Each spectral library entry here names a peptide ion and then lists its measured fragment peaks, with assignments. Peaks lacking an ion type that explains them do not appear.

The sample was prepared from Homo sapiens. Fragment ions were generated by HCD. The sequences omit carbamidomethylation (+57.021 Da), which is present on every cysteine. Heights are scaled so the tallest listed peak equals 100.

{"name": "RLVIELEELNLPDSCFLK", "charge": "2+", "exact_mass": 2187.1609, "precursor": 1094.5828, "mass_to_charge": [213.087, 213.159, 260.197, 407.267, 460.152, 567.295, 607.219, 611.390, 654.324, 724.464, 853.506, 866.409, 979.484, 982.559, 1085.573, 1086.079, 1206.614, 1209.684, 1305.746, 1322.773, 1534.839, 1781.882, 1928.976], "intensity": [4, 4, 9, 8, 8, 8, 9, 9, 38, 6, 16, 57, 17, 21, 17, 33, 8, 32, 6, 100, 48, 7, 8], "ann": ["int PD", "int LV", "y_2", "y_3", "int PDSC", "y_4", "int PDSCF", "b_5", "y_5", "b_6", "b_7", "y_7", "y_8", "b_8", "precursor-H2O++", "precursor-NH3++", "y_10", "b_10", "b_11-NH3", "b_11", "b_13", "b_15", "b_16"]}
Match confidence: very high, 99%

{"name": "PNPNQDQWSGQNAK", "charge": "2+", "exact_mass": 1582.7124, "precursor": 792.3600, "mass_to_charge": [101.072, 129.102, 130.087, 147.113, 158.093, 159.092, 184.108, 186.089, 195.077, 200.140, 212.103, 216.098, 218.150, 243.109, 244.093, 273.120, 274.119, 300.131, 315.166, 332.194, 340.162, 372.154, 406.176, 423.200, 443.229, 455.189, 459.201, 460.255, 500.249, 517.274, 587.284, 604.307, 666.289, 686.818, 773.362, 790.388, 901.426, 918.441, 1033.481, 1144.510, 1161.528, 1275.577], "intensity": [18, 51, 18, 28, 3, 11, 28, 9, 20, 15, 100, 31, 21, 10, 9, 4, 9, 3, 18, 37, 23, 4, 4, 5, 10, 20, 13, 4, 3, 37, 5, 50, 4, 4, 11, 19, 16, 11, 16, 4, 5, 4], "ann": ["immonium Q", "y_1-H2O", "y_1-NH3", "y_1", "int GQ-CO", "immonium W", "a_2", "int GQ", "b_2-NH3", "y_2-H2O", "b_2", "int QD-CO", "y_2", "int NQ", "int QD", "int SGQ", "int WS", "int GQN", "y_3-NH3", "y_3", "int PNQ", "int QDQ", "b_4-NH3", "b_4", "y_4-NH3", "int PNQD", "int QWSG", "y_4", "y_5-NH3", "y_5", "y_6-NH3", "y_6", "b_6", "y_12++", "y_7-NH3", "y_7", "y_8-NH3", "y_8", "y_9", "y_10-NH3", "y_10", "y_11"]}
Match confidence: very high, 99%

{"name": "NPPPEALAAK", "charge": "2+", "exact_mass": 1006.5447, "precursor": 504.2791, "mass_to_charge": [129.102, 130.086, 147.113, 184.108, 195.076, 195.113, 212.103, 218.150, 227.103, 289.187, 291.147, 292.130, 309.156, 324.156, 398.732, 402.273, 447.260, 473.311, 579.318, 584.342, 602.347, 699.405, 778.448, 796.457], "intensity": [18, 7, 12, 52, 13, 3, 27, 7, 2, 3, 3, 11, 4, 3, 17, 2, 4, 3, 9, 3, 3, 52, 3, 100], "ann": ["y_1-H2O", "y_1-NH3", "y_1", "a_2", "b_2-NH3", "int PP", "b_2", "y_2", "int PE", "y_3", "b_3-H2O", "b_3-NH3", "b_3", "int PPE", "y_8++", "y_4", "y_9++", "y_5", "int PPEALA", "y_6-H2O", "y_6", "y_7", "y_8-H2O", "y_8"]}
Match confidence: very high, 99%

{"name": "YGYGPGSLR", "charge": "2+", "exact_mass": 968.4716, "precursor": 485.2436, "mass_to_charge": [112.087, 127.086, 136.075, 155.081, 158.092, 175.119, 193.097, 221.091, 265.158, 278.113, 285.157, 288.204, 375.235, 384.154, 394.706, 432.256, 476.729, 512.283, 529.308, 568.320, 569.303, 586.330, 749.390, 806.414], "intensity": [1, 2, 100, 1, 2, 10, 9, 10, 10, 1, 1, 1, 1, 1, 2, 5, 3, 1, 20, 1, 4, 32, 14, 19], "ann": ["immonium R-NH3", "int GP-CO", "immonium Y", "int GP", "y_1-NH3", "y_1", "a_2", "b_2", "y_5++", "int GYG", "y_6-NH3++", "y_2", "y_3", "b_3", "y_8-H2O++", "y_4", "precursor-NH3++", "y_5-NH3", "y_5", "y_6-H2O", "y_6-NH3", "y_6", "y_7", "y_8"]}
Match confidence: very high, 99%

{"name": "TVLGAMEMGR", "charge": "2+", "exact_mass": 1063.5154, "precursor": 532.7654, "mass_to_charge": [104.053, 112.088, 143.118, 158.093, 171.113, 173.129, 175.119, 183.113, 185.165, 201.124, 213.160, 215.114, 232.141, 242.150, 261.090, 314.208, 346.155, 363.182, 389.149, 492.224, 623.265, 694.301, 734.302, 751.323, 847.377, 864.407], "intensity": [3, 1, 2, 2, 7, 100, 10, 1, 3, 41, 2, 2, 3, 4, 2, 2, 2, 9, 2, 9, 15, 13, 1, 60, 2, 75], "ann": ["immonium M", "immonium R-NH3", "int LG-CO", "y_1-NH3", "int LG", "a_2", "y_1", "b_2-H2O", "int VL-CO", "b_2", "int VL", "y_2-NH3", "y_2", "int LGA", "int ME", "b_3", "y_3-NH3", "y_3", "int GAME", "y_4", "y_5", "y_6", "y_7-NH3", "y_7", "y_8-NH3", "y_8"]}
Match confidence: very high, 99%